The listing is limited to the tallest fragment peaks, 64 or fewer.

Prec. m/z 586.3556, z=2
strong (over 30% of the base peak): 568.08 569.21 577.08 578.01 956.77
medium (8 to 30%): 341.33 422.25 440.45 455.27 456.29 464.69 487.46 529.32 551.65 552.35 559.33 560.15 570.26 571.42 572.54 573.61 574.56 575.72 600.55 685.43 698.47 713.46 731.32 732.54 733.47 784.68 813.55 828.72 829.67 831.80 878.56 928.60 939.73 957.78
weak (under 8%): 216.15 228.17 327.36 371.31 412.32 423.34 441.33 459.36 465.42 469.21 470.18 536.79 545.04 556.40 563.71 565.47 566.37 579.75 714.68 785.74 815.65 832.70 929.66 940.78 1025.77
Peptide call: SKQDLLVQLK
Confidence: 99%
Also possible: -
Molecular formula: C52H94N14O16 | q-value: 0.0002 | Observed mass: 1170.697 Da
Interpreted peaks: y4 = 487.46, y5 = 600.55, y6 = 713.46, y7 = 828.72, y8 = 956.77, b2 = 216.15, b4 = 459.36, b5 = 572.54, b6 = 685.43, b7 = 784.68, b9 = 1025.77, y3-NH3 = 371.31, y8-NH3 = 939.73, b3-NH3 = 327.36, parent-H2O 2+ = 577.08, b7 iso1 = 785.74, y7 iso1 = 829.67, y8-NH3 iso1 = 940.78, y8 iso1 = 957.78

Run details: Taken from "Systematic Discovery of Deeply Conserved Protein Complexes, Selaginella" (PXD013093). The sample originates from Selaginella moellendorffii. Sample details: run type: fraction series; material: green tissue; extract: native protein extract, size exclusion chromatography; fraction: SEC fraction 12. Enzyme: trypsin. Instrument used: Orbitrap Fusion Lumos. Fragment masses are of low resolution, good to about 0.5 m/z.